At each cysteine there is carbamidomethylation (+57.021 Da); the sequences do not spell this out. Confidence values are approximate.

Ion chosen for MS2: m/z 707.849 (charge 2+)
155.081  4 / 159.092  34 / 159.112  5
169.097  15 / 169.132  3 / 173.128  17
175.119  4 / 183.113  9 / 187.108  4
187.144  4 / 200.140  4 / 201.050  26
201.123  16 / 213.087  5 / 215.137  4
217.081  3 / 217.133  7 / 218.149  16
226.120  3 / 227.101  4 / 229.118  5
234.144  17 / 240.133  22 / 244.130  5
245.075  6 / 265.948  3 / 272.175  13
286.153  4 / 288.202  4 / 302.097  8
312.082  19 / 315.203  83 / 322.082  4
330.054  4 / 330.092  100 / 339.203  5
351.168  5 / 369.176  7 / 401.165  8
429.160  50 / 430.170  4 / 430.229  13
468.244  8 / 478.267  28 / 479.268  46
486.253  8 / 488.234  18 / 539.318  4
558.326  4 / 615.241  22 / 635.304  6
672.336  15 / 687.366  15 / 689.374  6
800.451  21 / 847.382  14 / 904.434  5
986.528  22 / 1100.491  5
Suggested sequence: [+27.9949]-GDEVWIEKDPAK
Confidence in the match: very likely, 90%
Next best: none in contention
Modifications: formylation on the N-terminus | Chemical formula: C63H95N15O22 | Calculated monoisotopic mass: 1413.6776 Da | Matched intensity: 63% | Backbone bonds with an ion: 9 of 11 | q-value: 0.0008 | Organism: Mus musculus | Precursor neutral mass: 1413.683 Da | Order taken from the database: G1-D2, A11-K12
Labelled peaks: b3 at 330.092 | y3 at 315.203 | b4 at 429.160 | imm(W) at 159.092 | b2 at 201.050 | b5 at 615.241 | y8 at 986.528 | y7 at 800.451 | b3-H2O at 312.082 | y2-NH3 at 201.123 | y2 at 218.149 | y6 at 687.366 | int. PA at 169.097 | y4 at 430.229 | int. IEKD at 486.253 | a3 at 302.097 | a4 at 401.165 | int. DE at 245.075 | b9 at 1100.491 | int. EV at 229.118 | int. KD at 244.130 | int. DP at 213.087 | int. VW at 286.153 | y5 at 558.326 | y2-H2O at 200.140 | int. DE-CO at 217.081

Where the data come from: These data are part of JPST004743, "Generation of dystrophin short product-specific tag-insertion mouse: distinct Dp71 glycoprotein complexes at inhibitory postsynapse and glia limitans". The sample was taken from Mus musculus. The proteins were cleaved with trypsin. Spectra were recorded on Q Exactive using HCD fragmentation.